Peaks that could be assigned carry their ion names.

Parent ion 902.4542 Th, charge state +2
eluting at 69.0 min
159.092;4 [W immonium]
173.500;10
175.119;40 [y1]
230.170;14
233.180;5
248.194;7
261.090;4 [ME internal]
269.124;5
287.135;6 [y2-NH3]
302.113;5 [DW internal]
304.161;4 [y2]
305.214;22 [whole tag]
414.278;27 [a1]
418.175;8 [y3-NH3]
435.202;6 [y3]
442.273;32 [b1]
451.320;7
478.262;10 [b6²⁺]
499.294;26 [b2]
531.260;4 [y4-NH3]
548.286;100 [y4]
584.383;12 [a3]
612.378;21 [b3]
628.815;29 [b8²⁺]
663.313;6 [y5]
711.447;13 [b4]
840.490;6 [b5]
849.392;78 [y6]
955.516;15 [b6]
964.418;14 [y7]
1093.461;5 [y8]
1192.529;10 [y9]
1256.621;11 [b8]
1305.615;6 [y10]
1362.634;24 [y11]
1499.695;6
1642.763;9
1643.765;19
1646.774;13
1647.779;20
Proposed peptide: (tmtpro)-HGIVEDWDLMER (almost certain, 99%)
PTMs: a TMTpro tag on the N-terminus; Formula: C73[13C]7H123N19[15N]2O24S; Theoretical neutral mass: 1802.8946 Da; Error: -0.4 ppm; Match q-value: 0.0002; Measured neutral mass: 1802.894 Da; Residues whose order the peaks leave open: none

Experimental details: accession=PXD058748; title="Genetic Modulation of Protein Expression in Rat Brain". Organism(s): Rattus norvegicus. The sample: material: whole brain. Proteins were digested with trypsin. Acquired on Orbitrap Fusion with HCD.